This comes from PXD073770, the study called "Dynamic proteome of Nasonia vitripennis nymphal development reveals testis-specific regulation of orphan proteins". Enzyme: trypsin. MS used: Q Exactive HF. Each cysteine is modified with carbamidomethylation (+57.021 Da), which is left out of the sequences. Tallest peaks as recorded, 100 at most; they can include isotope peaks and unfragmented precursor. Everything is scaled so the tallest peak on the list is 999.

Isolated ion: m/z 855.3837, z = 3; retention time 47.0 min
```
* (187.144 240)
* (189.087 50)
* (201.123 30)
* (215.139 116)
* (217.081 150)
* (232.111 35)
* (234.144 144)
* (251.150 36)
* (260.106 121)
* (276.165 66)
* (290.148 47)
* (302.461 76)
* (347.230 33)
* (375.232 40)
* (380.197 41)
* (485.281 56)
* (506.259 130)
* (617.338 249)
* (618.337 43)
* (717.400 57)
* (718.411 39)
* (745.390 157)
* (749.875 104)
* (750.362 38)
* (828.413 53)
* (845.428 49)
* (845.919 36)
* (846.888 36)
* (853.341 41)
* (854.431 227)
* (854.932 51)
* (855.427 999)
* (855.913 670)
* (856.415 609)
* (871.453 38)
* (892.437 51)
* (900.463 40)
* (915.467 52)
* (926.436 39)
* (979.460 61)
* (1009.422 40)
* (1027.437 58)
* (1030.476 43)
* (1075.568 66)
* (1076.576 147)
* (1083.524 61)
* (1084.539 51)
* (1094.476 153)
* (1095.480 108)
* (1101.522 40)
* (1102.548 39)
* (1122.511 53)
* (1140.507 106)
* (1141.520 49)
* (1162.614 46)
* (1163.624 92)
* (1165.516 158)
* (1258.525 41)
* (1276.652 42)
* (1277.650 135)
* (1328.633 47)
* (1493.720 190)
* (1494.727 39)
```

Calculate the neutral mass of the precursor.
2563.129 Da, obtained as 3 × (m/z − 1.00728).

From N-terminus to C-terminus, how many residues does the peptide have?
Residue count: 23.

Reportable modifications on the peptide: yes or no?
Reportable modification: yes; oxidation on M16.

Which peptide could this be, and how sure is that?
  VCWVGHNSSICVADSM(ox)QGNAVTR (confidence 0.99)

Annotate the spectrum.
276.165 y2 +TR | 375.232 y3 +V | 617.338 y6 +GNA | 745.390 y7 +Q | 892.437 y8 +M(ox) | 979.460 y9 +S | 1094.476 y10 +D | 1165.516 y11 +A | 260.106 b2 +VC | 1027.437 b9 | 1140.507 b10 +I | 1101.522 y11-CH4SO | 1009.422 b9-H2O | 1122.511 b10-H2O | 232.111 a2 | 618.337 y6 iso1 | 1095.480 y10 iso1 | 1141.520 b10 iso1